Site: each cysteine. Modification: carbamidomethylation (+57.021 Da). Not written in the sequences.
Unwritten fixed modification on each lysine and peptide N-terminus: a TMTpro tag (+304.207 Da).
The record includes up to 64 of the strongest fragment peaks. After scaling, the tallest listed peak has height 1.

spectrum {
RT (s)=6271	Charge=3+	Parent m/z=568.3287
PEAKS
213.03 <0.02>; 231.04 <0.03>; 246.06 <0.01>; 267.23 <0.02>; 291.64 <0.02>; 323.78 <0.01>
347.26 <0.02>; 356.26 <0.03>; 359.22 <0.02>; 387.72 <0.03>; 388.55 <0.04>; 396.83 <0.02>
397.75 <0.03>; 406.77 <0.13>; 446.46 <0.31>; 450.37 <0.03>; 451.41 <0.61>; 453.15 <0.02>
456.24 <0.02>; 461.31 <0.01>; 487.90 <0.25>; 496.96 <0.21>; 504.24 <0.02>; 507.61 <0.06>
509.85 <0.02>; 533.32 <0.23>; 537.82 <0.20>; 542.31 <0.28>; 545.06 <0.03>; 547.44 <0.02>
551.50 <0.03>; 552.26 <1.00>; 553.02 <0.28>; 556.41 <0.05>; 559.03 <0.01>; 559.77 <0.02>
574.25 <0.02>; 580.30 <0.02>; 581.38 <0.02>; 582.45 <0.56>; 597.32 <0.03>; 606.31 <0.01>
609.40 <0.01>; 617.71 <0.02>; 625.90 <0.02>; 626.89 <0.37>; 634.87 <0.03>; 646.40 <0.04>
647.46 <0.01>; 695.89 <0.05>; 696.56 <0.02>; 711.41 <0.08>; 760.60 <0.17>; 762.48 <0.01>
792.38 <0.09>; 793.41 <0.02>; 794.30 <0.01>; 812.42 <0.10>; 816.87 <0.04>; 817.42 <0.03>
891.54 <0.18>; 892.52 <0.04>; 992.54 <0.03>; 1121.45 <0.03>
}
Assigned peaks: 291.64 y2 2+, 356.26 y3 2+, 387.72 b4-H2O 2+, 396.83 b4 2+, 397.75 y4-H2O 2+, 406.77 y4 2+, 446.46 b5 2+, 451.41 y1, 487.90 b6-H2O 2+, 496.96 b6 2+, 552.26 b7-H2O 2+, 582.45 y2, 626.89 b8 2+, 711.41 y3, 792.38 b4, 793.41 b4 M+1, 812.42 y4, 891.54 b5, 892.52 b5 M+1, 992.54 b6, 1121.45 b7
First choice: LTSWVTEMK
Certainty: 99%
Formula: C65[13C]14H129N13[15N]4O21S | Calculated mass: 1701.9621 Da | Precursor error: +1.3 ppm | Intensity explained: 67% | Cleavages seen: 5 of 8 | Organism: Mus musculus | Observed mass: 1701.964 Da | Order taken from the database: L1-W4

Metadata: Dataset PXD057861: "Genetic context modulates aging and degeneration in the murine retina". organism=Mus musculus. Experimental condition: material: retina; mixed conditions: nine mouse strains at 4, 12 and 18 months, both sexes, plus pooled carrier channel. The sample was digested using trypsin. Spectra were acquired by CID fragmentation; the instrument was Orbitrap Eclipse. Fragment masses are of low resolution, good to about 0.5 m/z.